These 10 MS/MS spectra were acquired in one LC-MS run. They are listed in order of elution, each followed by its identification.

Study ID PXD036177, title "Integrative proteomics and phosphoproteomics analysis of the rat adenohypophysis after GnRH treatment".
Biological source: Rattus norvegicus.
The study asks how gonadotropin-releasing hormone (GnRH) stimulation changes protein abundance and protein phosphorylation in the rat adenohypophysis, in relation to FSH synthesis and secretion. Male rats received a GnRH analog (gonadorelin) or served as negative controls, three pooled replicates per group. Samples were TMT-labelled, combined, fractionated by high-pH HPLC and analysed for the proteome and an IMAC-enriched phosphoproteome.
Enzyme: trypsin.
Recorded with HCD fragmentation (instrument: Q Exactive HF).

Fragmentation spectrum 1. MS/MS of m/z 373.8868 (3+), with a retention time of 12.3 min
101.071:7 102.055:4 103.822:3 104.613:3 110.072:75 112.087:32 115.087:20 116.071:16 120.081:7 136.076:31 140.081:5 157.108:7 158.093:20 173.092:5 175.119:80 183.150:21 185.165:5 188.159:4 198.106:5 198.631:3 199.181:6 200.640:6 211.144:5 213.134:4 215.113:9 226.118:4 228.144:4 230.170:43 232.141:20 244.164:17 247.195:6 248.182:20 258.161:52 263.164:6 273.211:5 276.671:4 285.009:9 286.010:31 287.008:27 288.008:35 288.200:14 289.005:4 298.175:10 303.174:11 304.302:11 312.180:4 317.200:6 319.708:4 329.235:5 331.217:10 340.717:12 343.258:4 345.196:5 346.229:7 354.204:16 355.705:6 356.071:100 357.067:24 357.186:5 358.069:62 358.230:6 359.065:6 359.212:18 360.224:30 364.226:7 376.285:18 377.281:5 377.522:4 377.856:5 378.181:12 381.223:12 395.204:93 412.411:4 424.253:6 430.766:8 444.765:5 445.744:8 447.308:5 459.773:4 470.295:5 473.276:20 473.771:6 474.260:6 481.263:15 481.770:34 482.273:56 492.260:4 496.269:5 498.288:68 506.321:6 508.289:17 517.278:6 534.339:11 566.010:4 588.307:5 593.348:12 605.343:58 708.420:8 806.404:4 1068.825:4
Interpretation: [TMT6plex]-ERPIYGR [very strong]
Calculated monoisotopic mass: 1118.6399 Da
Peaks accounted for: 102.055 [Imm-E], 112.087 [Imm-R-NH3], 136.076 [Imm-Y], 157.108 [y1-H2O], 158.093 [y1-NH3], 175.119 [y1], 198.106 [y3(2+)], 215.113 [y2-NH3], 230.170 [cleaved tag], 232.141 [y2], 258.161 [b2(2+)], 298.175 [b3-NH3(2+)], 303.174 [y5(2+)], 331.217 [a1], 359.212 [b1], 378.181 [y3-NH3], 381.223 [y6(2+)], 395.204 [y3], 444.765 [b5(2+)], 473.276 [b6(2+)], 498.288 [b2-NH3], 508.289 [y4], 588.307 [y5-NH3], 605.343 [y5], 708.420 [b4-NH3]

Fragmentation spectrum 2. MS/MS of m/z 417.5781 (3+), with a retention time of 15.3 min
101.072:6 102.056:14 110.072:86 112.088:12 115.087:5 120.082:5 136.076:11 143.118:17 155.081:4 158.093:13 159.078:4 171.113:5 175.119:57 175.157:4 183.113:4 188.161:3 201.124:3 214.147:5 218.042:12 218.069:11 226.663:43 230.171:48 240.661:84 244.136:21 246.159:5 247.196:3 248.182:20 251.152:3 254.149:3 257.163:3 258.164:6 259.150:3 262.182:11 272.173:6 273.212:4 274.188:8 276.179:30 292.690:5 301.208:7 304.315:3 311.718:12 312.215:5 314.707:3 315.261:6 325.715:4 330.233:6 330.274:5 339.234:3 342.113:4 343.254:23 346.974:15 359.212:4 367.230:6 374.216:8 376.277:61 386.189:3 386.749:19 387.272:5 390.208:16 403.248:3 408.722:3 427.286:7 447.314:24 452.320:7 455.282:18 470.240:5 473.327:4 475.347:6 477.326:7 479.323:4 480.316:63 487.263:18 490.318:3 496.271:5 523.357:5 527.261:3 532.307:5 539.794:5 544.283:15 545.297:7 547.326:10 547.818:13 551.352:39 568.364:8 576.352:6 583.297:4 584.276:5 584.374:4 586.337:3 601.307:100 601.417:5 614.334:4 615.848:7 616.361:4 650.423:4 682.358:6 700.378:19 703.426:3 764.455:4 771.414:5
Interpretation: [TMT6plex]-LHAVGGPGSAR [strong]; [TMT6plex]-LHASNQVPR [very weak]
Calculated monoisotopic mass: 1249.7094 Da
Peaks accounted for (best match): 110.072 [Imm-H], 112.088 [Imm-R-NH3], 143.118 [internal AV-CO], 155.081 [internal GP], 158.093 [y1-NH3], 159.078 [internal SA], 171.113 [internal AV], 175.119 [y1], 230.171 [cleaved tag], 240.661 [b2(2+)], 244.136 [y5(2+)], 246.159 [y2], 276.179 [b3(2+)], 315.261 [a1], 325.715 [b4(2+)], 343.254 [b1], 390.208 [y4], 452.320 [a2], 470.240 [y5-NH3], 480.316 [b2], 487.263 [y5], 523.357 [a3], 527.261 [y6-NH3], 544.283 [y6], 551.352 [b3], 583.297 [y7-H2O], 584.276 [y7-NH3], 601.307 [y7], 650.423 [b4], 682.358 [y8-H2O], 700.378 [y8], 764.455 [b6], 771.414 [y9]

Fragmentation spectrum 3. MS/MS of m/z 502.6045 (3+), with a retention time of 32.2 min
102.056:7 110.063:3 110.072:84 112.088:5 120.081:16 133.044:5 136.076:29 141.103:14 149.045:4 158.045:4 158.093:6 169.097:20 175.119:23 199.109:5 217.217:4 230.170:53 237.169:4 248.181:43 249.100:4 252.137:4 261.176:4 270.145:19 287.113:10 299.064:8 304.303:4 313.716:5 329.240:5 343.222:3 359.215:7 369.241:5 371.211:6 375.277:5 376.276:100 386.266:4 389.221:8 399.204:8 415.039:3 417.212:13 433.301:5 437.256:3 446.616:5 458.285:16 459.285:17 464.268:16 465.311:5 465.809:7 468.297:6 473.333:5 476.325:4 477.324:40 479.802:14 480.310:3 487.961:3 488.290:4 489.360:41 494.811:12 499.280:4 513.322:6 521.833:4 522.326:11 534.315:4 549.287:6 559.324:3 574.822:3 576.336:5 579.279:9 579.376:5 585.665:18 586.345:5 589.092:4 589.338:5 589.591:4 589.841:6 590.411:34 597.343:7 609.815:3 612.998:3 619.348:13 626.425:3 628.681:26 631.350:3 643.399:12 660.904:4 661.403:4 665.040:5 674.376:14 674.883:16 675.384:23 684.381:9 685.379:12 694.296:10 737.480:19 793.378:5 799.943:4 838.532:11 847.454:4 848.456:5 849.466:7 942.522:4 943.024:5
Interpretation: [TMT6plex]-RPMVVDMC[Carbamidomethyl]IR [strong]
Calculated monoisotopic mass: 1504.7879 Da
Peaks accounted for: 112.088 [Imm-R-NH3], 133.044 [Imm-C(cam)], 158.093 [y1-NH3], 175.119 [y1], 230.170 [cleaved tag], 386.266 [b1], 464.268 [b6(2+)], 465.311 [b2-H2O], 579.279 [y4], 597.343 [b3-NH3], 609.815 [b8(2+)], 694.296 [y5], 793.378 [y6]

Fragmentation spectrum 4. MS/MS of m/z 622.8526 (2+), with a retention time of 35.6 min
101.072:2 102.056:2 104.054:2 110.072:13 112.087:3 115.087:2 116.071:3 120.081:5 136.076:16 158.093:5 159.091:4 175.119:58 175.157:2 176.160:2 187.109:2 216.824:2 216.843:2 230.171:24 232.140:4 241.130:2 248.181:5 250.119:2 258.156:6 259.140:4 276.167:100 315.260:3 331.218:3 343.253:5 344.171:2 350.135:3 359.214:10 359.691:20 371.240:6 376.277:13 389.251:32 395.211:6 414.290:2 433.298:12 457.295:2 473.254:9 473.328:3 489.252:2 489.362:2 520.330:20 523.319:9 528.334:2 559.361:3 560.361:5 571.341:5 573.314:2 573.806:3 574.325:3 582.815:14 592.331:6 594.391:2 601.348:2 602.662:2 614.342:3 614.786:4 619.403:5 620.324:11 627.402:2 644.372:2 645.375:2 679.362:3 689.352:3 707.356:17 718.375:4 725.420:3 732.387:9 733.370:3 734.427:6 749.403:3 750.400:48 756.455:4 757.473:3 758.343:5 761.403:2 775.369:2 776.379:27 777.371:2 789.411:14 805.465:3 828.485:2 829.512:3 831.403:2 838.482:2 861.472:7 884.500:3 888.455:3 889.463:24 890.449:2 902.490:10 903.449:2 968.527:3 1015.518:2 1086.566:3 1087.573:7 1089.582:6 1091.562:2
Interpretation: [TMT6plex]-LANVEQWR [strong]
Calculated monoisotopic mass: 1243.6876 Da
Peaks accounted for: 101.072 [Imm-Q], 102.056 [Imm-E], 112.087 [Imm-R-NH3], 158.093 [y1-NH3], 159.091 [Imm-W], 175.119 [y1], 230.171 [cleaved tag], 315.260 [a1], 343.253 [b1], 344.171 [y2-NH3], 414.290 [b2], 489.252 [y3], 528.334 [b3], 614.342 [precursor-NH3(2+)], 627.402 [b4], 831.403 [y6], 884.500 [b6]

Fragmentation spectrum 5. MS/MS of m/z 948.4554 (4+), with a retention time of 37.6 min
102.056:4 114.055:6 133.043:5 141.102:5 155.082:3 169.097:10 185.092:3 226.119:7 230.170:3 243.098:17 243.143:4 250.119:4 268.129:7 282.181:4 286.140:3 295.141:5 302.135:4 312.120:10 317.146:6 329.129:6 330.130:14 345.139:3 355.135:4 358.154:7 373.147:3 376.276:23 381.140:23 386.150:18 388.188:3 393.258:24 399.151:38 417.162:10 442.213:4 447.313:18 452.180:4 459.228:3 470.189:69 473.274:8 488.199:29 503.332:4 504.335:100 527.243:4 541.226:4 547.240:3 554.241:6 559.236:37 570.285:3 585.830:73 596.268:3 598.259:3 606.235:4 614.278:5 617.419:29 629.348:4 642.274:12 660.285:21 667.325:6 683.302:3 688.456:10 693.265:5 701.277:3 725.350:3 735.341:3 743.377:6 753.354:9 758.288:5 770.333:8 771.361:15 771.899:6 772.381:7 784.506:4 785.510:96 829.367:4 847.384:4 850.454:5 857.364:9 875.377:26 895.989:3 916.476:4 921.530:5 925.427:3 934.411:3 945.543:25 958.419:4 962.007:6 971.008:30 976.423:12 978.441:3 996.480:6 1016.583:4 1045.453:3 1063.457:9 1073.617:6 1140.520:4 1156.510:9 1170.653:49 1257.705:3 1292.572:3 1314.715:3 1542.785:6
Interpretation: [Acetyl]-AESSAATQSPSVSSSSSGAEPSTLGGGGGSPGAC[Carbamidomethyl]PALGAK[TMT6plex] [very strong]
Calculated monoisotopic mass: 3789.7802 Da
Peaks accounted for: 102.056 [Imm-E], 114.055 [b1], 133.043 [Imm-C(cam)], 141.102 [internal PA-CO], 155.082 [internal PG], 169.097 [internal PA], 185.092 [internal SP], 226.119 [internal PGA], 230.170 [cleaved tag], 243.098 [b2], 268.129 [internal PST-H2O], 282.181 [internal PAL], 286.140 [internal PST], 302.135 [a3], 312.120 [b3-H2O], 317.146 [internal TQS], 329.129 [internal AC[Carbamidomethyl]P], 330.130 [b3], 345.139 [internal SGAE], 376.276 [y1], 386.150 [internal PGAC[Carbamidomethyl]], 393.258 [y6(2+)], 399.151 [b4-H2O], 417.162 [b4], 442.213 [internal C[Carbamidomethyl]PAL], 447.313 [y2], 470.189 [b5-H2O], 473.274 [y7(2+)], 488.199 [b5], 504.335 [y3], 541.226 [b6-H2O], 554.241 [internal PGAC[Carbamidomethyl]PA], 559.236 [b6], 585.830 [y10(2+)], 617.419 [y4], 629.348 [y11(2+)], 642.274 [b7-H2O], 660.285 [b7], 688.456 [y5], 770.333 [b8-H2O], 771.899 [y16(2+)], 785.510 [y6], 847.384 [a9], 857.364 [b9-H2O], 875.377 [b9], 945.543 [y7], 962.007 [y20-H2O(2+)], 971.008 [y20(2+)], 1016.583 [y8], 1140.520 [b12-H2O], 1170.653 [y10], 1314.715 [y12], 1542.785 [y16]

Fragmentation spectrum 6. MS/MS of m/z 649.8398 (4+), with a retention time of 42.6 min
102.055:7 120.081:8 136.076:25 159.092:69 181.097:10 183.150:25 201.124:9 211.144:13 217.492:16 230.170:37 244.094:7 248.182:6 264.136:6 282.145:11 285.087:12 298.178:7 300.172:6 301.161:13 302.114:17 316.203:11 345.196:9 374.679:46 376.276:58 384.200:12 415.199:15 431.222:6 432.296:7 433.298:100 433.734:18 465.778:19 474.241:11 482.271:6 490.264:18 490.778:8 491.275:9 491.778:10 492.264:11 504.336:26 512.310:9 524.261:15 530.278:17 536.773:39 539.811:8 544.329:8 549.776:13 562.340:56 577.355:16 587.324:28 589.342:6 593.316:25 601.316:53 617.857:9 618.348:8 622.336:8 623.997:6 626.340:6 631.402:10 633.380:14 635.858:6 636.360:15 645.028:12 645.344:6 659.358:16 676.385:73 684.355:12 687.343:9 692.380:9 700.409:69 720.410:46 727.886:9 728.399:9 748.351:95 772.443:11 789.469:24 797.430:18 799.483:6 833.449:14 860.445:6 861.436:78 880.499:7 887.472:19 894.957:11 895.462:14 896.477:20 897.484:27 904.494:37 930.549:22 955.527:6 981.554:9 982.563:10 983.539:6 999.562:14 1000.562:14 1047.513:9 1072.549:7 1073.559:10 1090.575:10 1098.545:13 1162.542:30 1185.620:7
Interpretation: [TMT6plex]-DLDHGVLVVGYGYEGTDSNK[TMT6plex] [strong]
Calculated monoisotopic mass: 2595.3222 Da
Peaks accounted for: 102.055 [Imm-E], 136.076 [Imm-Y], 230.170 [cleaved tag], 345.196 [b1], 376.276 [y1], 384.200 [b5(2+)], 433.734 [b6(2+)], 539.811 [b8(2+)], 577.355 [y3], 589.342 [b9(2+)], 617.857 [b10(2+)], 645.344 [precursor-H2O(4+)], 692.380 [y4], 727.886 [b12(2+)]

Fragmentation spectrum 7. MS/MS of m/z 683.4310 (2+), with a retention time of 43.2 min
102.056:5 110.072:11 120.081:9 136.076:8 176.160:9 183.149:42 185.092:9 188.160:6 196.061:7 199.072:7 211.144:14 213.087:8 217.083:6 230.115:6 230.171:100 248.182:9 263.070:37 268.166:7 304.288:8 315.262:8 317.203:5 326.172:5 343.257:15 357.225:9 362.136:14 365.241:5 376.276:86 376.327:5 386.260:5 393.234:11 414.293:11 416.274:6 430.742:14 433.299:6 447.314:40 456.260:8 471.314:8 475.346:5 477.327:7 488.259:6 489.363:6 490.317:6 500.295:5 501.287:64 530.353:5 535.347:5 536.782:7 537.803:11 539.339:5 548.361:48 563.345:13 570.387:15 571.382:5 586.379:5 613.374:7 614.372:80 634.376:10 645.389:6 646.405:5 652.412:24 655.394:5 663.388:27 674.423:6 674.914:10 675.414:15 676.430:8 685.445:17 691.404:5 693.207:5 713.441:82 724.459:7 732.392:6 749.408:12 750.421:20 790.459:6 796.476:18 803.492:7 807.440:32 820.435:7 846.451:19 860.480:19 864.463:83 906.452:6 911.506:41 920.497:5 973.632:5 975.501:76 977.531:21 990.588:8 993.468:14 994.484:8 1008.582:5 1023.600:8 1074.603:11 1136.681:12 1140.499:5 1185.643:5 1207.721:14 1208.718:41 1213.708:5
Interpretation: [TMT6plex]-LAGVSGYLK[TMT6plex] [strong]
Calculated monoisotopic mass: 1364.8433 Da
Peaks accounted for: 136.076 [Imm-Y], 230.171 [cleaved tag], 315.262 [a1], 343.257 [b1], 376.276 [y1], 414.293 [b2], 471.314 [b3], 489.363 [y2], 570.387 [b4], 652.412 [y3], 674.423 [precursor-H2O(2+)], 674.914 [precursor-NH3(2+)], 675.414 [precursor-NH3(2+)+i], 796.476 [y5], 990.588 [b8], 1023.600 [y8]
Likely co-fragmented peptide: [TMT6plex]-GVDIVM[Oxidation]DPLGGSDTAK[TMT6plex], charge 3, m/z 683.70; its peaks: 386.260 [b2], 447.314 [y2], 501.287 [b3], 548.361 [y3], 614.372 [b4], 663.388 [y4], 713.441 [b5], 750.421 [y5], 807.440 [y6], 860.480 [b6], 864.463 [y7], 975.501 [b7], 1074.603 [y9], 1185.643 [b9]

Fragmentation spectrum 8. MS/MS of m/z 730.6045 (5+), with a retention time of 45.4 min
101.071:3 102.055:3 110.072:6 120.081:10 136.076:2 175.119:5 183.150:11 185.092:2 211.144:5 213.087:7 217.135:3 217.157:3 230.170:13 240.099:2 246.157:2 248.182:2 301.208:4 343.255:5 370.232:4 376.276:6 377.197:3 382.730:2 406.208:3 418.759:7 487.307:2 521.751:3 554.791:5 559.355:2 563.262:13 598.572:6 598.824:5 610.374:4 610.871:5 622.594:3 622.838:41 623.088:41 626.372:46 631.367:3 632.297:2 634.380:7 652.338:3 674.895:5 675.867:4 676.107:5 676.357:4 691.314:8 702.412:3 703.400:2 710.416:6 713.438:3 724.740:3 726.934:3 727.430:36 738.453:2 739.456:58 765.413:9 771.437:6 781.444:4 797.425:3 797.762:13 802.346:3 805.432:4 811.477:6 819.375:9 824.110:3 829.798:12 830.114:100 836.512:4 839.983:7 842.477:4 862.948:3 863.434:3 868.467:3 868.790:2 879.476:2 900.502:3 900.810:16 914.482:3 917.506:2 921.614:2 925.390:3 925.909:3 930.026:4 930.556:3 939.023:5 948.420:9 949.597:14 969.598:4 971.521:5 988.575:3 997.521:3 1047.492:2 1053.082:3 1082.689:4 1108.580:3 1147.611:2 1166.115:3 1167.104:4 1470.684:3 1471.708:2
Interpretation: [TMT6plex]-APLDIPIPDPPPK[TMT6plex]DDEMETEQEK[TMT6plex]K[TMT6plex] [very strong]
Calculated monoisotopic mass: 3647.9780 Da
Peaks accounted for: 101.071 [Imm-Q], 102.055 [Imm-E], 230.170 [cleaved tag], 301.208 [b1], 376.276 [y1], 487.307 [y4-NH3(2+)], 610.871 [y6(2+)], 626.372 [b4], 739.456 [b5], 765.413 [y13(3+)], 797.762 [y14(3+)], 805.432 [y9(2+)], 830.114 [y15(3+)], 836.512 [b6], 862.948 [y10(2+)], 868.467 [y16(3+)], 879.476 [internal PPPK[TMT6plex]DD], 900.810 [y17(3+)], 949.597 [b7], 1147.611 [y13(2+)]

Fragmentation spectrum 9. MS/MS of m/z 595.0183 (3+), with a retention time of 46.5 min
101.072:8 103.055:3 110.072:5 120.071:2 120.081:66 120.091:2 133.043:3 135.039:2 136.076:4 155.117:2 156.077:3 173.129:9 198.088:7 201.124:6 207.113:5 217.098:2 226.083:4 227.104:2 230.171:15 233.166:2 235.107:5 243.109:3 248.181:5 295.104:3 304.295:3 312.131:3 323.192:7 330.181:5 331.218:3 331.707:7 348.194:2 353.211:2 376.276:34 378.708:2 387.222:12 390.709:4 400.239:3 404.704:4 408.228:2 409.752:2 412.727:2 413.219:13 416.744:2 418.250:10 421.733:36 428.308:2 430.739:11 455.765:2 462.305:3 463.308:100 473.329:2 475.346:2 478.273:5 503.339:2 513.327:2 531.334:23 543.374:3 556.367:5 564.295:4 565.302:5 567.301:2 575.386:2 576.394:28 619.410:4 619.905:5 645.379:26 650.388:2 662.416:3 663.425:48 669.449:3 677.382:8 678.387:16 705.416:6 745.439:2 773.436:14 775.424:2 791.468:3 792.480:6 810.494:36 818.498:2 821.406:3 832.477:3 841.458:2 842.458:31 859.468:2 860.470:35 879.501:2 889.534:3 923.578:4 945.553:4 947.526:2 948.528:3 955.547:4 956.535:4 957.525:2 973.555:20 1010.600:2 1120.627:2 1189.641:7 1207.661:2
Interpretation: [TMT6plex]-TSLNQSLFSISK[TMT6plex] [very strong]
Calculated monoisotopic mass: 1782.0293 Da
Peaks accounted for: 101.072 [Imm-Q], 120.081 [Imm-F], 173.129 [internal SL-CO], 201.124 [internal SL], 207.113 [internal FS-CO], 217.098 [internal FS-H2O], 230.171 [cleaved tag], 235.107 [internal FS], 243.109 [internal NQ], 330.181 [internal SLF-H2O], 331.218 [b1], 348.194 [internal SLF], 376.276 [y1], 400.239 [b2-H2O], 418.250 [b2], 463.308 [y2], 503.339 [a3], 513.327 [b3-H2O], 531.334 [b3], 576.394 [y3], 645.379 [b4], 663.425 [y4], 745.439 [a5], 773.436 [b5], 792.480 [y5-H2O], 810.494 [y5], 832.477 [a6], 842.458 [b6-H2O], 860.470 [b6], 923.578 [y6], 945.553 [a7], 955.547 [b7-H2O], 956.535 [b7-NH3], 973.555 [b7], 1120.627 [b8], 1189.641 [b9-H2O], 1207.661 [b9]

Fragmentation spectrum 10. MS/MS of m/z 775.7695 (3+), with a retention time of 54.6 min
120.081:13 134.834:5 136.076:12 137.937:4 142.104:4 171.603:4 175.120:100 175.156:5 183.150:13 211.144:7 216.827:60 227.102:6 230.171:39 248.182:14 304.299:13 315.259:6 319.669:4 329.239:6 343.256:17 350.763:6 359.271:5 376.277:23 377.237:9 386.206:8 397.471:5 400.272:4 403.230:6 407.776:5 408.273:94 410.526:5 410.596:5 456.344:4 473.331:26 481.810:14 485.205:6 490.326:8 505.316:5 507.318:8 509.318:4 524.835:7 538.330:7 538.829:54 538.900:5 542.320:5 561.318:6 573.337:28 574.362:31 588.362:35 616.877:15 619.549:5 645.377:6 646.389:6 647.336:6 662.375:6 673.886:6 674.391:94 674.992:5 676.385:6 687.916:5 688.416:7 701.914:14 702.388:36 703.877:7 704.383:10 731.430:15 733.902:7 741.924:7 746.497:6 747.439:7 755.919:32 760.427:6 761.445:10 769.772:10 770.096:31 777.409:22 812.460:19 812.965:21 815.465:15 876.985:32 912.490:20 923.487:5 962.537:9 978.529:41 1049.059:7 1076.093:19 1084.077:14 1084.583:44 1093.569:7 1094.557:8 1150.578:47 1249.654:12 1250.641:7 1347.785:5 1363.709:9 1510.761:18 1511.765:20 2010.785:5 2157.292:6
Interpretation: [TMT6plex]-LK[TMT6plex]DFNVGDYIEAVLDR [very strong]
Calculated monoisotopic mass: 2324.2782 Da
Peaks accounted for: 120.081 [Imm-F], 136.076 [Imm-Y], 175.120 [y1], 230.171 [cleaved tag], 315.259 [a1], 343.256 [b1], 350.763 [b2(2+)], 386.206 [y3-NH3], 403.230 [y3], 408.273 [b3(2+)], 481.810 [b4(2+)], 538.829 [b5(2+)], 573.337 [y5], 588.362 [b6(2+)], 616.877 [b7(2+)], 674.391 [b8(2+)], 702.388 [y6], 755.919 [b9(2+)], 769.772 [precursor-H2O(3+)], 770.096 [precursor-NH3(3+)], 812.460 [b10(2+)], 812.965 [b10(2+)+i], 815.465 [y7], 876.985 [b11(2+)], 912.490 [b12(2+)], 978.529 [y8], 1076.093 [b15(2+)], 1093.569 [y9], 1150.578 [y10], 1249.654 [y11], 1347.785 [b8], 1363.709 [y12], 1510.761 [y13], 1511.765 [y13+i]